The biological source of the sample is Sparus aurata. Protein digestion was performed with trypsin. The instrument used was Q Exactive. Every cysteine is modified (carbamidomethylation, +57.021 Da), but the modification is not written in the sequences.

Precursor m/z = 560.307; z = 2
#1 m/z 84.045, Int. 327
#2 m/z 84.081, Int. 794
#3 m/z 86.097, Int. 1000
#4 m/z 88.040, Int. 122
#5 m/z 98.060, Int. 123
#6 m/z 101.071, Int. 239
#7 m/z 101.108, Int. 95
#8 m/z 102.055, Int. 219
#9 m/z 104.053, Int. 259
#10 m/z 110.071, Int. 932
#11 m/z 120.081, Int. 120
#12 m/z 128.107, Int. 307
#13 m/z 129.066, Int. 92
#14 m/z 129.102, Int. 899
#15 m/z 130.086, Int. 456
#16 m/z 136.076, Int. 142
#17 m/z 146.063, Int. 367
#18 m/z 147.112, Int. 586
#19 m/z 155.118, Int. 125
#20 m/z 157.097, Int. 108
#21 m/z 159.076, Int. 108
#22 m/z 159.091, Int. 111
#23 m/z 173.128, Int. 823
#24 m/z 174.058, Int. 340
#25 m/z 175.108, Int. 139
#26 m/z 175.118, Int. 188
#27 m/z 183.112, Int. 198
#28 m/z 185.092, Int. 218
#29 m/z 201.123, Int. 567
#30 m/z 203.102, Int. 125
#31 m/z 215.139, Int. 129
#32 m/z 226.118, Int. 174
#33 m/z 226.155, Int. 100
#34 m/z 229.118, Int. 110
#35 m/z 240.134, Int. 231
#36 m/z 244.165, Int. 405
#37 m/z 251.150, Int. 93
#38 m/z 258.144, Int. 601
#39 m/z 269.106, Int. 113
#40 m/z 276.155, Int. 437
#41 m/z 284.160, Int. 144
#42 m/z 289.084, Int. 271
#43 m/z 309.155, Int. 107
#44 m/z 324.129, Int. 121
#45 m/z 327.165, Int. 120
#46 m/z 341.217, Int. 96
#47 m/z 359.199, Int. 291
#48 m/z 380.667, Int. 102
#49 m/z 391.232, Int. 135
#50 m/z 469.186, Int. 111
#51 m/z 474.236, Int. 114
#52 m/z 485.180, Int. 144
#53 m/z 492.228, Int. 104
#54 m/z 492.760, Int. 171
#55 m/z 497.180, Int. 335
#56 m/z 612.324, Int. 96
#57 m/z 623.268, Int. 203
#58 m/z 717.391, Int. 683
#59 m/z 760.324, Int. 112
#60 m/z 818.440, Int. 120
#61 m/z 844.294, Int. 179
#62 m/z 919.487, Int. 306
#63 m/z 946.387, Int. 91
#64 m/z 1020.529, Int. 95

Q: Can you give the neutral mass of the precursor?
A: The expression (m/z − 1.00728) × 2 evaluates to 1118.599 Da.

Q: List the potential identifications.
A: VTTTPQTFPK
Confidence in the match: very strong, 99%

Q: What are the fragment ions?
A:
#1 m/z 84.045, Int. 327 [Imm-Q-17]
#2 m/z 84.081, Int. 794 [Imm-K-17]
#3 m/z 86.097, Int. 1000 [?]
#4 m/z 88.040, Int. 122 [?]
#5 m/z 98.060, Int. 123 [?]
#6 m/z 101.071, Int. 239 [Imm-Q]
#7 m/z 101.108, Int. 95 [Imm-K]
#8 m/z 102.055, Int. 219 [?]
#9 m/z 104.053, Int. 259 [?]
#10 m/z 110.071, Int. 932 [?]
#11 m/z 120.081, Int. 120 [Imm-F]
#12 m/z 128.107, Int. 307 [?]
#13 m/z 129.066, Int. 92 [?]
#14 m/z 129.102, Int. 899 [y1-18]
#15 m/z 130.086, Int. 456 [y1-17]
#16 m/z 136.076, Int. 142 [?]
#17 m/z 146.063, Int. 367 [?]
#18 m/z 147.112, Int. 586 [y1]
#19 m/z 155.118, Int. 125 [?]
#20 m/z 157.097, Int. 108 [?]
#21 m/z 159.076, Int. 108 [?]
#22 m/z 159.091, Int. 111 [?]
#23 m/z 173.128, Int. 823 [a2]
#24 m/z 174.058, Int. 340 [?]
#25 m/z 175.108, Int. 139 [?]
#26 m/z 175.118, Int. 188 [?]
#27 m/z 183.112, Int. 198 [b2-18]
#28 m/z 185.092, Int. 218 [?]
#29 m/z 201.123, Int. 567 [b2]
#30 m/z 203.102, Int. 125 [?]
#31 m/z 215.139, Int. 129 [?]
#32 m/z 226.118, Int. 174 [?]
#33 m/z 226.155, Int. 100 [y2-18]
#34 m/z 229.118, Int. 110 [?]
#35 m/z 240.134, Int. 231 [?]
#36 m/z 244.165, Int. 405 [y2]
#37 m/z 251.150, Int. 93 [?]
#38 m/z 258.144, Int. 601 [?]
#39 m/z 269.106, Int. 113 [?]
#40 m/z 276.155, Int. 437 [?]
#41 m/z 284.160, Int. 144 [b3-18]
#42 m/z 289.084, Int. 271 [?]
#43 m/z 309.155, Int. 107 [internal TPQ-18]
#44 m/z 324.129, Int. 121 [?]
#45 m/z 327.165, Int. 120 [internal TPQ]
#46 m/z 341.217, Int. 96 [?]
#47 m/z 359.199, Int. 291 [y6^2]
#48 m/z 380.667, Int. 102 [?]
#49 m/z 391.232, Int. 135 [y3]
#50 m/z 469.186, Int. 111 [?]
#51 m/z 474.236, Int. 114 [internal PQTF]
#52 m/z 485.180, Int. 144 [?]
#53 m/z 492.228, Int. 104 [?]
#54 m/z 492.760, Int. 171 [?]
#55 m/z 497.180, Int. 335 [?]
#56 m/z 612.324, Int. 96 [?]
#57 m/z 623.268, Int. 203 [?]
#58 m/z 717.391, Int. 683 [y6]
#59 m/z 760.324, Int. 112 [?]
#60 m/z 818.440, Int. 120 [y7]
#61 m/z 844.294, Int. 179 [?]
#62 m/z 919.487, Int. 306 [y8]
#63 m/z 946.387, Int. 91 [?]
#64 m/z 1020.529, Int. 95 [y9]

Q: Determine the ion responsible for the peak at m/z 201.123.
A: The annotation at m/z 201.123 is b2, which stands for the first 2 residues (VT), charge 1+.

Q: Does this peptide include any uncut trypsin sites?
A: No missed cleavages.

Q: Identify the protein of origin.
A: Nucleolar and coiled-body phosphoprotein 1 (nolc1, A0A671YKV0), residues 913 to 922.